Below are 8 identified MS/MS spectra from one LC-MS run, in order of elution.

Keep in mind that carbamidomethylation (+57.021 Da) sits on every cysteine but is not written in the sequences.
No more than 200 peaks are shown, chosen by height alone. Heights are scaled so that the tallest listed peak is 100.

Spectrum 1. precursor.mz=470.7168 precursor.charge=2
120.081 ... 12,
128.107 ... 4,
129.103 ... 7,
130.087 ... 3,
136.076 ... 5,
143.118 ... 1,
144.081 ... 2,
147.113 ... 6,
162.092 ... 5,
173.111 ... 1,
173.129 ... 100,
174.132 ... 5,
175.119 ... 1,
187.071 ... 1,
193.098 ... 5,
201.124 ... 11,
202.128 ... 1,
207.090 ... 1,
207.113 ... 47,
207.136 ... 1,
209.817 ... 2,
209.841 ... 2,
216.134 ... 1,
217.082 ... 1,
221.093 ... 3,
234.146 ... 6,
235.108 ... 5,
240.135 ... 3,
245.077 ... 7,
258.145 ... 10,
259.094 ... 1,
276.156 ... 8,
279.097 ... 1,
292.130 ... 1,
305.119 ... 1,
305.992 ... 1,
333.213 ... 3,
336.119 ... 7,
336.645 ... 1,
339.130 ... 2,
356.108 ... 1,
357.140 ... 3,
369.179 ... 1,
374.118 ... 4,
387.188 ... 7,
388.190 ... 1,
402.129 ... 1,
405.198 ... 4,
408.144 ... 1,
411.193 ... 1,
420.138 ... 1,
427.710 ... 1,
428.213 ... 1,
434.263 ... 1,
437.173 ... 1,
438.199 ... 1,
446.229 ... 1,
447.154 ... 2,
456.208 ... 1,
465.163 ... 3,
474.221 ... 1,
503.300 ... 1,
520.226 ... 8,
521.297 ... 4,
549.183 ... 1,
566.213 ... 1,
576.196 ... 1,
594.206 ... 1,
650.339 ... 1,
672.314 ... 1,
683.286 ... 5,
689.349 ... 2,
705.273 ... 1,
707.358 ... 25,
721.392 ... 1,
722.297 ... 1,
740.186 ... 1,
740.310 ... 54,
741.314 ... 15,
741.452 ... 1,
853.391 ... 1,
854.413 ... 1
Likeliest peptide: SLGYDEEK
Match probability: 0.99
Also possible: n/a
PTMs: none
Chemical formula: C40H61N9O17
Share of listed intensity explained: 65%
Measured neutral mass: 939.419 Da
Peak identities: 129.10 is y1-H2O, 130.09 is y1-NH3, 136.08 is imm(Y), 147.11 is y1, 173.13 is a2, 174.13 is a2 13C, 193.10 is internal-GY-CO, 201.12 is b2, 202.13 is b2 13C, 217.08 is internal-DE-CO, 221.09 is internal-GY, 240.14 is b3-H2O, 245.08 is internal-DE, 258.15 is b3, 259.09 is internal-EE, 276.16 is y2, 279.10 is internal-YD, 336.12 is internal-GYD, 356.11 is internal-DEE-H2O, 374.12 is internal-DEE, 387.19 is y3-H2O, 388.19 is y3-H2O 13C, 405.20 is y3, 408.14 is internal-YDE, 465.16 is internal-GYDE, 520.23 is y4, 683.29 is y5, 722.30 is y6-H2O, 740.31 is y6, 741.31 is y6 13C, 853.39 is y7
Probable co-eluting peptide: SFGESTVSK (2+), giving 234.15 is y2, 235.11 is b2, 292.13 is b3, 333.21 is y3, 434.26 is y4, 521.30 is y5, 650.34 is y6, 707.36 is y7

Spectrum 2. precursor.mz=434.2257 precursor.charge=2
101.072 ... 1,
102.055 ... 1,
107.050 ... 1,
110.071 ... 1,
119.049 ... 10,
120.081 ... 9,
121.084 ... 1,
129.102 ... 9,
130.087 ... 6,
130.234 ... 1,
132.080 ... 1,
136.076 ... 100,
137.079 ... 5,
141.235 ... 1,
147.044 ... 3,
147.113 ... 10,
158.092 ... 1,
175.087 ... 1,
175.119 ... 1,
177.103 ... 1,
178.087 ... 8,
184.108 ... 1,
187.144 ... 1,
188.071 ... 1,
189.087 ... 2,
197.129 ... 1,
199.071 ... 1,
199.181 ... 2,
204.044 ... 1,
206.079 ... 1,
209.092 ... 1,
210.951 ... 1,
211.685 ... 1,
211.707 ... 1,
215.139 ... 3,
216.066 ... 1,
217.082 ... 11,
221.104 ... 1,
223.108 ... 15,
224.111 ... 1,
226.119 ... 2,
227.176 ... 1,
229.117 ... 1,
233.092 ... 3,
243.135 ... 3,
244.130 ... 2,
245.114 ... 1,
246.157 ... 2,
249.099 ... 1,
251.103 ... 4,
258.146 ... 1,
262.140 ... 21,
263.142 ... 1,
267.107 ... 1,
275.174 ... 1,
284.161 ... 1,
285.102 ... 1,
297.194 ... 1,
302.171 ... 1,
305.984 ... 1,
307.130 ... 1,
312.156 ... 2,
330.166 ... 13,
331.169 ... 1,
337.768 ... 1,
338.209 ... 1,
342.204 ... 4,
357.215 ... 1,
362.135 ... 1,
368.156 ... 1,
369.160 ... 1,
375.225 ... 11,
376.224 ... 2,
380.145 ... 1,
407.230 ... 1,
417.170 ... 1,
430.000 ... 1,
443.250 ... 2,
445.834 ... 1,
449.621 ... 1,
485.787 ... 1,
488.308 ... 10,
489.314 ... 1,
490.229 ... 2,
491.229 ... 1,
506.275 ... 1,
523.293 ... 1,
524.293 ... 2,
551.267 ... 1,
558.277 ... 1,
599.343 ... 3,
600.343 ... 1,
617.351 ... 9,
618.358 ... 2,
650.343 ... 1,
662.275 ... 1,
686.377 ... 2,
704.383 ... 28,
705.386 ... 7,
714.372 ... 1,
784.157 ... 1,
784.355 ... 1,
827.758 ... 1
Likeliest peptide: YSELLDK
Match probability: 0.99
Also possible: n/a
PTMs: none
Chemical formula: C39H62N8O14
Share of listed intensity explained: 81%
Measured neutral mass: 866.437 Da
Peak identities: 102.06 is imm(E), 129.10 is y1-H2O, 130.09 is y1-NH3, 136.08 is imm(Y), 137.08 is imm(Y) 13C, 147.11 is y1, 189.09 is internal-SE-CO, 199.07 is internal-SE-H2O, 199.18 is internal-LL-CO, 215.14 is internal-EL-CO, 217.08 is internal-SE, 223.11 is a2, 224.11 is a2 13C, 227.18 is internal-LL, 229.12 is internal-LD, 233.09 is b2-H2O, 243.14 is internal-EL, 244.13 is y2-H2O, 245.11 is y2-NH3, 251.10 is b2, 262.14 is y2, 263.14 is y2 13C, 312.16 is internal-SEL-H2O, 330.17 is internal-SEL, 331.17 is internal-SEL 13C, 342.20 is internal-LLD, 357.22 is y3-H2O, 362.14 is b3-H2O, 375.23 is y3, 380.15 is b3, 443.25 is internal-SELL, 488.31 is y4, 489.31 is y4 13C, 599.34 is y5-H2O, 600.34 is y5-H2O 13C, 617.35 is y5, 618.36 is y5 13C, 686.38 is y6-H2O, 704.38 is y6, 705.39 is y6 13C

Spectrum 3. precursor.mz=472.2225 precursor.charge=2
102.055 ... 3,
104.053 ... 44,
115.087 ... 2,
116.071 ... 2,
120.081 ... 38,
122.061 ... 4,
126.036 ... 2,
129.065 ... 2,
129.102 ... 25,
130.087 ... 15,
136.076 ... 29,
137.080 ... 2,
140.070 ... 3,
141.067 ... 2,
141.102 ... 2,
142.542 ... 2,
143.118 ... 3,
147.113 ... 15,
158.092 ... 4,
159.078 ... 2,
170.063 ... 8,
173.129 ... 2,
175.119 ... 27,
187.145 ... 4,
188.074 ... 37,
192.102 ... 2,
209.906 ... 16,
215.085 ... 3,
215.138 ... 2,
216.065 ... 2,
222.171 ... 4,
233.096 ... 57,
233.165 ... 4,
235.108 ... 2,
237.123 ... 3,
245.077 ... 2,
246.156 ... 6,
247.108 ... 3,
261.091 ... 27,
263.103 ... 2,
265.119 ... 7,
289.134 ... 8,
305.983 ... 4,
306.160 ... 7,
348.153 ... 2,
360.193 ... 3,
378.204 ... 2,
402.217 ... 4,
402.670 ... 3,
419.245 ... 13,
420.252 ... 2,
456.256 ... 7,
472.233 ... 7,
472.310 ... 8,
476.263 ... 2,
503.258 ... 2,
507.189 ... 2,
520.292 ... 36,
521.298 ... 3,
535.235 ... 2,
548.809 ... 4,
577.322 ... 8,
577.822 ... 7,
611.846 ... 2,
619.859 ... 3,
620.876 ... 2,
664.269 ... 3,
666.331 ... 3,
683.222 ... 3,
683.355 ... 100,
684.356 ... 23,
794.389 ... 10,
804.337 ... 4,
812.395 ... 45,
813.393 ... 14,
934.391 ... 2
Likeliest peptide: MEYTLMR
Match probability: 0.99
Also possible: n/a
PTMs: none
Chemical formula: C40H66N10O12S2
Share of listed intensity explained: 63%
Measured neutral mass: 942.430 Da
Peak identities: 102.06 is imm(E), 104.05 is imm(M), 136.08 is imm(Y), 137.08 is imm(Y) 13C, 158.09 is y1-NH3, 175.12 is y1, 187.15 is internal-TL-CO, 215.14 is internal-TL, 233.10 is a2, 237.12 is internal-YT-CO, 247.11 is internal-YT-H2O, 261.09 is b2, 265.12 is internal-YT, 289.13 is y2-NH3, 306.16 is y2, 360.19 is internal-YTL-H2O, 378.20 is internal-YTL, 402.22 is y3-NH3, 419.25 is y3, 420.25 is y3 13C, 507.19 is b4-H2O, 520.29 is y4, 521.30 is y4 13C, 666.33 is y5-NH3, 683.36 is y5, 684.36 is y5 13C, 794.39 is y6-H2O, 812.40 is y6, 813.39 is y6 13C

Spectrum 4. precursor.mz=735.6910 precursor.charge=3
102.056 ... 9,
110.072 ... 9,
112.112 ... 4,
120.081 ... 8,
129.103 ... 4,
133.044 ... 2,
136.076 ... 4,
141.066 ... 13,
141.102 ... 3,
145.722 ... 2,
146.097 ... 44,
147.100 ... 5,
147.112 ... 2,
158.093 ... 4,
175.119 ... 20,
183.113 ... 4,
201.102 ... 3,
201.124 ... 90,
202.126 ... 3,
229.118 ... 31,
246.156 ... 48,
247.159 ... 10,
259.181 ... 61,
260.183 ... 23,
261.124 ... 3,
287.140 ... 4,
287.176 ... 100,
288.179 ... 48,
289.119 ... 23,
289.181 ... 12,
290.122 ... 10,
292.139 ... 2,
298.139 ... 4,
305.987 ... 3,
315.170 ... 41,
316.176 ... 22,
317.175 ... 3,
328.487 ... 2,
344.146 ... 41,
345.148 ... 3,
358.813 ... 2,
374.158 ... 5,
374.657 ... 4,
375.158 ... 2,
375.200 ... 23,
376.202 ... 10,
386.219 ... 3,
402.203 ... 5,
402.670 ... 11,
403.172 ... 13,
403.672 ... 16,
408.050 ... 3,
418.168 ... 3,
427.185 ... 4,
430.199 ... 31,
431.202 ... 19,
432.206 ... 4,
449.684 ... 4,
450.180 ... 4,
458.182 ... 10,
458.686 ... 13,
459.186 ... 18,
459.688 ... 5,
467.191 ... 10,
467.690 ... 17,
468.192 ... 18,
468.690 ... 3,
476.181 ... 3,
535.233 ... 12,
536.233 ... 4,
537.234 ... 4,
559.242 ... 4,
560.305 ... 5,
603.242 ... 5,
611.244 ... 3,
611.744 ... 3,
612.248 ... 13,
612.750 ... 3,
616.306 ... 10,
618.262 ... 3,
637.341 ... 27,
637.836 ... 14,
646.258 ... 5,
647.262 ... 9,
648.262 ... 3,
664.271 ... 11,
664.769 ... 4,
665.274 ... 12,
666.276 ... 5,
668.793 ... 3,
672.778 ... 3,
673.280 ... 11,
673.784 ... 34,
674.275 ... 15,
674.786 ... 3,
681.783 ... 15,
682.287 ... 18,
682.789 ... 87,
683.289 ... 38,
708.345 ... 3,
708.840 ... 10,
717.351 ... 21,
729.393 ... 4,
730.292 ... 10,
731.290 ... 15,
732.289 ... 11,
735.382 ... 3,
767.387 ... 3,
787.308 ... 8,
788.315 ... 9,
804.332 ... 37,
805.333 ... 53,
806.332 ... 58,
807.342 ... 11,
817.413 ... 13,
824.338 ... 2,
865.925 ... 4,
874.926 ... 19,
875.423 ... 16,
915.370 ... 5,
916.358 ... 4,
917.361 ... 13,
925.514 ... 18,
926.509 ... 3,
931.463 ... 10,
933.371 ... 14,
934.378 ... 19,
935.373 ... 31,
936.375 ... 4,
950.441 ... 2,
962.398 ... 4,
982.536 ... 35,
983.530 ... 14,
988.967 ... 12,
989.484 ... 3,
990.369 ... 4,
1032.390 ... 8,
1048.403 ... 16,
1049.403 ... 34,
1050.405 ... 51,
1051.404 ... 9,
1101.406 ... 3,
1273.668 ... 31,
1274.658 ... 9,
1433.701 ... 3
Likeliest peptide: DLDIDTVCPGHGPVLTENPR
Match probability: 0.99
Also possible: n/a
PTMs: only the fixed ones
Chemical formula: C93H149N27O33S
Share of listed intensity explained: 22%
Measured neutral mass: 2204.051 Da
Peak identities: 102.06 is imm(E), 110.07 is imm(H), 133.04 is imm(C(cam)), 158.09 is y1-NH3, 175.12 is y1, 201.12 is a2, 202.13 is a2 13C, 229.12 is b2, 292.14 is internal-PGH, 344.15 is b3, 345.15 is b3 13C, 386.22 is y3, 476.18 is internal-DTVC, 560.31 is y10 2+, 616.31 is y5, 637.34 is y12 2+, 708.35 is y13-H2O 2+, 708.84 is y13-NH3 2+, 717.35 is y13 2+, 729.39 is y6, 817.41 is y15 2+, 865.93 is y16-H2O 2+, 874.93 is y16 2+, 875.42 is y16 2+ 13C, 925.51 is y8, 931.46 is y17 2+, 982.54 is y9, 1273.67 is y12, 1433.70 is y13

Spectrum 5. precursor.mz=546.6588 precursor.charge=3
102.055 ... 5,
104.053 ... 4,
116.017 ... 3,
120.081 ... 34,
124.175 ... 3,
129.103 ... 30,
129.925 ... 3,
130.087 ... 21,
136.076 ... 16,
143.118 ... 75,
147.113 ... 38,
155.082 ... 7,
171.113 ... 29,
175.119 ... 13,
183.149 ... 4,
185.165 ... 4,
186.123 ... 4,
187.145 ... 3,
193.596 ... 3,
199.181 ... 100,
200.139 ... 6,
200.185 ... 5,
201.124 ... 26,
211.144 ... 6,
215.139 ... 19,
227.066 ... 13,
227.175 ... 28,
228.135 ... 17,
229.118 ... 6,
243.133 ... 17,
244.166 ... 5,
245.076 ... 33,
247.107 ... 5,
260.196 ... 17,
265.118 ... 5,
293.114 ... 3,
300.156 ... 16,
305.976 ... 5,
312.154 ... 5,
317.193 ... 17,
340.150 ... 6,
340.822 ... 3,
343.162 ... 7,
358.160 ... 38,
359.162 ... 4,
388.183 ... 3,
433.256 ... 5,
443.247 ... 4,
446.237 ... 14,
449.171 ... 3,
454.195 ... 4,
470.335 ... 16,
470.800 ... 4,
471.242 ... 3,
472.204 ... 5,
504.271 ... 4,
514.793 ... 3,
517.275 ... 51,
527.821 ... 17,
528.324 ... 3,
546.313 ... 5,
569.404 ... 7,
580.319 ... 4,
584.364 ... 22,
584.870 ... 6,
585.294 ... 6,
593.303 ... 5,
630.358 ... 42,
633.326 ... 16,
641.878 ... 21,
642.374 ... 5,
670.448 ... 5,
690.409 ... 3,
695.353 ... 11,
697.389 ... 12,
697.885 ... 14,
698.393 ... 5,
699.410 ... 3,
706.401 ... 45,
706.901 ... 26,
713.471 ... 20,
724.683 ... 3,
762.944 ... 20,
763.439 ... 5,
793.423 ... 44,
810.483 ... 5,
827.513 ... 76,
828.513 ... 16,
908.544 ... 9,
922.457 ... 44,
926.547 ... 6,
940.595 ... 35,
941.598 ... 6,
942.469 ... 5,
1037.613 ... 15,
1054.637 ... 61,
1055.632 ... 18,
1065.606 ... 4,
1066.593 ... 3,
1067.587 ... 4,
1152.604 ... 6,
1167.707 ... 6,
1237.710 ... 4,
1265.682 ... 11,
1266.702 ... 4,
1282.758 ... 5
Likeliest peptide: ILEDININSRPLLK
Match probability: 0.99
Also possible: n/a
PTMs: none
Chemical formula: C73H128N20O22
Share of listed intensity explained: 61%
Measured neutral mass: 1636.955 Da
Peak identities: 102.06 is imm(E), 129.10 is y1-H2O, 130.09 is y1-NH3, 147.11 is y1, 183.15 is internal-PL-CO, 187.15 is y3 2+, 199.18 is a2, 200.14 is internal-IN-CO, 200.19 is a2 13C, 201.12 is internal-DI-CO, 211.14 is internal-PL, 215.14 is internal-LE-CO, 227.07 is internal-ED-H2O, 227.18 is b2, 228.14 is internal-IN, 229.12 is internal-DI, 243.13 is internal-LE, 245.08 is internal-ED, 260.20 is y2, 340.15 is internal-LED-H2O, 343.16 is internal-DIN, 358.16 is internal-LED, 359.16 is internal-LED 13C, 443.25 is a4, 470.34 is y4, 470.80 is y8 2+, 471.24 is b4, 472.20 is internal-EDIN, 527.82 is y9 2+, 528.32 is y9 2+ 13C, 584.36 is y10 2+, 584.87 is y10 2+ 13C, 641.88 is y11 2+, 642.37 is y11 2+ 13C, 697.39 is y12-H2O 2+, 697.89 is y12-NH3 2+, 698.39 is y12-NH3 2+ 13C, 706.40 is y12 2+, 706.90 is y12 2+ 13C, 713.47 is y6, 762.94 is y13 2+, 810.48 is y7-NH3, 827.51 is y7, 828.51 is y7 13C, 940.60 is y8, 941.60 is y8 13C, 1037.61 is y9-NH3, 1054.64 is y9, 1055.63 is y9 13C, 1167.71 is y10, 1265.68 is b11, 1282.76 is y11

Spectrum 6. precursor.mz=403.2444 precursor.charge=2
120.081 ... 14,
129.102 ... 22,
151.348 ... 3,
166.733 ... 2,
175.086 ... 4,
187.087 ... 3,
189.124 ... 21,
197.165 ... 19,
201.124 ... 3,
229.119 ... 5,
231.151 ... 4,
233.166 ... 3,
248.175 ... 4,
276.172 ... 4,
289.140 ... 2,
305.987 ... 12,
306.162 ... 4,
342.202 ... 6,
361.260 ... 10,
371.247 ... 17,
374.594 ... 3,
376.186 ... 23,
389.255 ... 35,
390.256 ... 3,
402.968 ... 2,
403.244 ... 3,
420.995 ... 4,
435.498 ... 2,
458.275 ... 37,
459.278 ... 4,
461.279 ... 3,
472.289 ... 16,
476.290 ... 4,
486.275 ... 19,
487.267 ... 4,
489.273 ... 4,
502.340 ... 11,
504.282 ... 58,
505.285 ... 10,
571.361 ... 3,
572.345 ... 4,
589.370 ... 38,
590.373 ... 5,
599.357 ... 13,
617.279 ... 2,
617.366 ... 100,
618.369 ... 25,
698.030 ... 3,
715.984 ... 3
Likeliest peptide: KFIDIIG
Match probability: 0.90
Also possible: n/a
PTMs: none
Chemical formula: C39H64N8O10
Share of listed intensity explained: 70%
Measured neutral mass: 804.474 Da
Peak identities: 120.08 is imm(F), 189.12 is y2, 201.12 is internal-ID-CO, 229.12 is internal-ID, 248.18 is a2, 276.17 is b2, 342.20 is internal-IDI, 361.26 is a3, 371.25 is b3-H2O, 376.19 is internal-FID, 389.26 is b3, 390.26 is b3 13C, 403.24 is precursor 2+, 476.29 is a4, 486.28 is b4-H2O, 489.27 is internal-FIDI, 504.28 is b4, 505.29 is b4 13C, 589.37 is a5, 590.37 is a5 13C, 599.36 is b5-H2O, 617.37 is b5, 618.37 is b5 13C

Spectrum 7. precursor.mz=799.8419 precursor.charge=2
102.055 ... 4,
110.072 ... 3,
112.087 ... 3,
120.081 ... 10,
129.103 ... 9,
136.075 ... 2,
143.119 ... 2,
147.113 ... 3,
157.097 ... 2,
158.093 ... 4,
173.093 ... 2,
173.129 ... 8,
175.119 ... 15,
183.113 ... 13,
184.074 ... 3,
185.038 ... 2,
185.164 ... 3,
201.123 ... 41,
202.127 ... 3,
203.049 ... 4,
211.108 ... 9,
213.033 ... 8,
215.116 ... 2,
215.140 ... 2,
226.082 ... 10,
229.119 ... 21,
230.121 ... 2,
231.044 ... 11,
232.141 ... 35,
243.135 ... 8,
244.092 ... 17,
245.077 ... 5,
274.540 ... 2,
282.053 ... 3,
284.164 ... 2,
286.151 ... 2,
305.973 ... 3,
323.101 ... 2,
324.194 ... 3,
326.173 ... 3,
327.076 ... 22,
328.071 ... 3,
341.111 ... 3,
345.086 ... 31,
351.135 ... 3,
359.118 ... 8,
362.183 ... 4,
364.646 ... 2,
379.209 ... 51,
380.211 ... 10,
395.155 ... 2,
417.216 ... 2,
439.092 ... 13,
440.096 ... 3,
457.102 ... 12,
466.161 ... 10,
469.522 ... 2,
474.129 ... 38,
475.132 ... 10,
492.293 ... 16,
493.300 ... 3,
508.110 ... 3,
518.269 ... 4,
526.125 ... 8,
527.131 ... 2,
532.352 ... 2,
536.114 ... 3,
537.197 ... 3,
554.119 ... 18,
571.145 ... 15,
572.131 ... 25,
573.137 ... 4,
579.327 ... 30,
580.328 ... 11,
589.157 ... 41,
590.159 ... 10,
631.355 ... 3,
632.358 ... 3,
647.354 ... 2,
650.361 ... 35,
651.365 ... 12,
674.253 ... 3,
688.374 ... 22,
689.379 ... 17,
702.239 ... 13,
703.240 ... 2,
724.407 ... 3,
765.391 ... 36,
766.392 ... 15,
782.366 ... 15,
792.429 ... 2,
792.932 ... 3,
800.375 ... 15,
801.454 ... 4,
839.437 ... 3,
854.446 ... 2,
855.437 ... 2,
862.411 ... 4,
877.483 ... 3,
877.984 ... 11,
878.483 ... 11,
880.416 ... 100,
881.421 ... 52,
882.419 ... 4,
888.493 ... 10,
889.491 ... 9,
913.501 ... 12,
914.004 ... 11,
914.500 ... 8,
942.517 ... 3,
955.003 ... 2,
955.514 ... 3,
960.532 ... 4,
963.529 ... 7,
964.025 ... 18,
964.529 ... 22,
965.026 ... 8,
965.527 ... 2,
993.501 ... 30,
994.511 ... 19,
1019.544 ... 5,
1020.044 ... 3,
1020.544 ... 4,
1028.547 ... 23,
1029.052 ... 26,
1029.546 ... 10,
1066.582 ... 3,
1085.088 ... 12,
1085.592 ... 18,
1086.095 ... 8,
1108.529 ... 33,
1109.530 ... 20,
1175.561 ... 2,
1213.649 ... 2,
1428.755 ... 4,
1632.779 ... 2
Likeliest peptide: CSNEDIDDASIFGR
Match probability: 0.99
Also possible: n/a
PTMs: only the fixed ones
Chemical formula: C64H99N19O27S
Share of listed intensity explained: 56%
Measured neutral mass: 1597.669 Da
Peak identities: 102.06 is imm(E), 112.09 is imm(R-NH3), 120.08 is imm(F), 158.09 is y1-NH3, 173.13 is internal-SI-CO, 175.12 is y1, 183.11 is internal-SI-H2O, 201.12 is internal-SI, 202.13 is internal-SI 13C, 215.12 is y2-NH3, 226.08 is internal-NE-H2O, 232.14 is y2, 244.09 is internal-NE, 245.08 is internal-ED, 341.11 is internal-NED-H2O, 345.09 is b3-NH3, 359.12 is internal-NED, 362.18 is y3-NH3, 379.21 is y3, 380.21 is y3 13C, 474.13 is b4-NH3, 475.13 is b4-NH3 13C, 492.29 is y4, 493.30 is y4 13C, 579.33 is y5, 580.33 is y5 13C, 589.16 is b5-NH3, 590.16 is b5-NH3 13C, 632.36 is y6-H2O, 650.36 is y6, 651.37 is y6 13C, 702.24 is b6-NH3, 703.24 is b6-NH3 13C, 765.39 is y7, 766.39 is y7 13C, 862.41 is y8-H2O, 880.42 is y8, 881.42 is y8 13C, 882.42 is y8 13C2, 993.50 is y9, 994.51 is y9 13C, 1108.53 is y10, 1109.53 is y10 13C
Probable co-eluting peptide: EVIETAGIRPEEIASIGITNQR (3+), giving 229.12 is b2, 518.27 is y4, 631.36 is y5, 688.37 is y6, 801.45 is y7, 888.49 is y8

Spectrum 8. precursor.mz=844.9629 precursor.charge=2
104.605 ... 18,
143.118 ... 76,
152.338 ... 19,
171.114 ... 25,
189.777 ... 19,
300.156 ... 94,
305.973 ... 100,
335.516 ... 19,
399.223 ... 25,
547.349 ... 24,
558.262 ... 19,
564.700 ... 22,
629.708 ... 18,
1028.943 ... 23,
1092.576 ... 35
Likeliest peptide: GLEVVVVEAMDSILSK
Match probability: 0.90
Also possible: n/a
PTMs: none
Chemical formula: C74H129N17O25S
Share of listed intensity explained: 52%
Measured neutral mass: 1687.911 Da
Peak identities: 143.12 is a2, 171.11 is b2, 300.16 is b3, 399.22 is b4, 547.35 is y5, 1092.58 is y10

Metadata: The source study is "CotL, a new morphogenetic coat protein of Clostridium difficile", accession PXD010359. The sample material stems from Clostridioides difficile 630. Experimental condition: strain: 630; material: spores; extract: total spore proteins, urea 8 M. Digest: trypsin. Which instrument and fragmentation? Q Exactive HF and HCD.